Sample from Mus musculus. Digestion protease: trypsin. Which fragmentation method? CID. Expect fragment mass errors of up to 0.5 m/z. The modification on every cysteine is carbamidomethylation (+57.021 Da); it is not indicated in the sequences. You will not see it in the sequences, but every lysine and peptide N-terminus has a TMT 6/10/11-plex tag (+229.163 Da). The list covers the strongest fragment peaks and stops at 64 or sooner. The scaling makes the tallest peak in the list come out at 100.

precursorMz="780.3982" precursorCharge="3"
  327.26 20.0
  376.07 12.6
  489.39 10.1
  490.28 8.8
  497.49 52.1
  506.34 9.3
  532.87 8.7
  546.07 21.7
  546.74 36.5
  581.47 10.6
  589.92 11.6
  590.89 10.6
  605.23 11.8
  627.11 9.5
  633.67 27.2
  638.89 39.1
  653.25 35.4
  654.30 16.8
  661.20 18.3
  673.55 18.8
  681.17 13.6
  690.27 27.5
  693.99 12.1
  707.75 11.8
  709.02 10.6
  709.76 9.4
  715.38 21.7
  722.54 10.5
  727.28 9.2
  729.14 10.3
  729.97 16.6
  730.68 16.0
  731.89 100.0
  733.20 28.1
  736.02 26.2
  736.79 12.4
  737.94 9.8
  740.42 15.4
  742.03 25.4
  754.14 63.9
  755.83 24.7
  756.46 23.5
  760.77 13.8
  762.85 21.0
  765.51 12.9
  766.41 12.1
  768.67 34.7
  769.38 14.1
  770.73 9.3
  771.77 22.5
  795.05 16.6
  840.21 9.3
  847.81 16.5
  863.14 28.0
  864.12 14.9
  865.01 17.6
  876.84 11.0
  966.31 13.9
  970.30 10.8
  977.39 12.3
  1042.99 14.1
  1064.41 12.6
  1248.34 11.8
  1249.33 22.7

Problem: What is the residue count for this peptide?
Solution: Its length is 19 residues.

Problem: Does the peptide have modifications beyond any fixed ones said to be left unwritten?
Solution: Yes; phosphorylation on S4.

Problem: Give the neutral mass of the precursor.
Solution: 2338.173 Da, from (m/z − 1.00728) × 3.

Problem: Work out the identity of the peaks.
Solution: 661.20 (y6+), 795.05 (y15++), 546.74 (b7++), 638.89 (b9++), 840.21 (b13++), 715.38 (y7-NH3+), 653.25 (b4-H3PO4+), 327.26 (b4-H3PO4++), 497.49 (b7-H3PO4++), 633.67 (b10-H3PO4++), 376.07 (b5-H3PO4++ or b4++), 673.55 (b10-H2O++ or y13-H2O++), 654.30 (b4-H3PO4+ iso1)

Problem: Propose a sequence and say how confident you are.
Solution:
1) VRVS[Phospho]PQDANSLMANGTLTR (0.99)

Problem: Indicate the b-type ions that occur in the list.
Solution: b7, b9 and b13.